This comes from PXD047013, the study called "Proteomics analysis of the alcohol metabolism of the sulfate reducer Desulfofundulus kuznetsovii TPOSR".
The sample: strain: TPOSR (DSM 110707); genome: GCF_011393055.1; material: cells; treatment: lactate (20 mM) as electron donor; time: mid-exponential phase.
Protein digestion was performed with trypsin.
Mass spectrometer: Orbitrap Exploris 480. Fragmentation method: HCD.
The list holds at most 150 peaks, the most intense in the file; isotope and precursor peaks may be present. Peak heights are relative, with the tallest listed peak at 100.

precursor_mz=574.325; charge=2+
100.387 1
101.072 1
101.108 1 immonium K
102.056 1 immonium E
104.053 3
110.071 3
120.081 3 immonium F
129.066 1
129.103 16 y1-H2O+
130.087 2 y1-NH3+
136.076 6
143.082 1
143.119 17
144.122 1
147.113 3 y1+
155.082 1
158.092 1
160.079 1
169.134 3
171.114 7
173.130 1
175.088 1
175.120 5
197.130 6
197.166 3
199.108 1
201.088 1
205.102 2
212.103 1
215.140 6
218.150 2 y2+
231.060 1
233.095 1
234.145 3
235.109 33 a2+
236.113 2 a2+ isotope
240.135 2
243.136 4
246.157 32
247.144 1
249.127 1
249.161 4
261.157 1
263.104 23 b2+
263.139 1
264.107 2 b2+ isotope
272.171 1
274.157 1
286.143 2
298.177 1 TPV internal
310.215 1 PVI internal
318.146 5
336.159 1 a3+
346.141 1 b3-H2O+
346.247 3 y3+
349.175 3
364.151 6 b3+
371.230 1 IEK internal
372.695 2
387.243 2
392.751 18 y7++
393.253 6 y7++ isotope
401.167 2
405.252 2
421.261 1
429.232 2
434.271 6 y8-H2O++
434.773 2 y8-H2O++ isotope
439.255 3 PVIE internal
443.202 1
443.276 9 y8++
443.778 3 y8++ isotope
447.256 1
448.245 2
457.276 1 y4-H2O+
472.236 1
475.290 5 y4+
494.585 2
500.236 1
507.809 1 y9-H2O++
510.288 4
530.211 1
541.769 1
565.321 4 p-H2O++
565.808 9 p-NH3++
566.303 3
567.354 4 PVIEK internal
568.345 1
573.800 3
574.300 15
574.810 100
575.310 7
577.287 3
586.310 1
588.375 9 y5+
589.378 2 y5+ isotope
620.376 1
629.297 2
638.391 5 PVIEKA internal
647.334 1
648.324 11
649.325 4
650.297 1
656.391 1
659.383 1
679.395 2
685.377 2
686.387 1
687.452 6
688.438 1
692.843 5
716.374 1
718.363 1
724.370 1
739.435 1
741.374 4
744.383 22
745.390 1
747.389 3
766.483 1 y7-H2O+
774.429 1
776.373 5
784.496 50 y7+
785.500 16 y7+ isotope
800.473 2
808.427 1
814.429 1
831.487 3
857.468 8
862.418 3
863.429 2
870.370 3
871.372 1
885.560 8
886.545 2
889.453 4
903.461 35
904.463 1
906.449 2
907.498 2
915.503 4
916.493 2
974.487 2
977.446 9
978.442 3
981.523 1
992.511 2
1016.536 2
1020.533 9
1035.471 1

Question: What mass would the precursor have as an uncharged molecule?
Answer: From (m/z − 1.00728) × 2 we get 1146.635 Da.

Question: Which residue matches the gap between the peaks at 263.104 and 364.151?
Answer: The gap is 101.047, which matches threonine (T), residue mass 101.048.

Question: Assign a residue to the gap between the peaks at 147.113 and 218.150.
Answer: Taking the difference yields 71.037, in agreement with alanine (A), residue mass 71.037.

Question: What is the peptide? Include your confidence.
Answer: DFTPVIEKAK (confident)
Likely interfering peptide: GLDDVAEVDSK [z=2] - b2+ 171.114, y2+ 234.145, b3+ 286.143, y3+ 349.175, b4+ 401.167, y4+ 448.245, b5+ 500.236, y5+ 577.287, y6+ 648.324, y7+ 747.389, y8+ 862.418, y9+ 977.446